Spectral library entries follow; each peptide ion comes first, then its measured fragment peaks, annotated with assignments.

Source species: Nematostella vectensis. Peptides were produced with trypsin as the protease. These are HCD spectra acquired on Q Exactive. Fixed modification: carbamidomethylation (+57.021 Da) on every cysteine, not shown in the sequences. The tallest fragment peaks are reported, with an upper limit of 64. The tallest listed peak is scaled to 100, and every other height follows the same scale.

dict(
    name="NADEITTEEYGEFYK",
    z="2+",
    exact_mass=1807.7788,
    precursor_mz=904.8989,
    Mz=[1266.559, 430.159, 186.088, 158.093, 129.103, 245.077, 1165.508, 470.337, 1379.635, 215.140, 806.371, 643.314, 339.240, 301.115, 989.588, 935.418, 403.164, 516.251, 1064.450, 1623.718, 169.061, 457.247, 136.076, 498.234, 147.113, 141.066, 413.131, 385.154, 1509.678, 358.162, 310.178, 147.077, 763.400, 543.243, 1508.675, 312.158, 284.089, 260.198, 290.081, 541.372, 402.165, 243.110, 645.320, 130.086, 644.310, 283.104, 187.072, 790.359, 229.155, 861.483, 515.248, 159.091, 211.144, 274.122, 249.123, 888.423, 1248.541, 227.177, 690.348, 226.120, 1361.636, 228.135, 586.288, 532.239],
    y=[100, 81, 71, 37, 36, 35, 34, 29, 28, 24, 24, 23, 23, 22, 22, 22, 21, 20, 19, 18, 17, 16, 14, 13, 13, 13, 13, 12, 12, 12, 12, 11, 11, 11, 11, 11, 11, 10, 10, 10, 6, 6, 6, 6, 6, 6, 6, 6, 6, 5, 5, 5, 5, 5, 5, 5, 5, 5, 5, 4, 4, 4, 4, 4],
    ann=["y10", "b4", "b2", "a2", "y1-H2O", "internal-DE", "y9", "", "y11", "internal-IT", "y6", "y5", "", "b3", "", "y7", "", "", "y8", "y13", "b2-NH3", "y3", "imm Y", "", "y1", "", "b4-NH3", "", "y12 iso1", "internal-DEI", "y2", "", "", "b5", "y12", "", "b3-NH3", "", "", "", "a4", "", "", "y1-NH3", "", "b3-H2O", "internal-AD", "", "", "", "a5", "", "", "", "", "", "y10-H2O", "", "", "", "y11-H2O", "", "y4", ""]
)
Match probability: 99%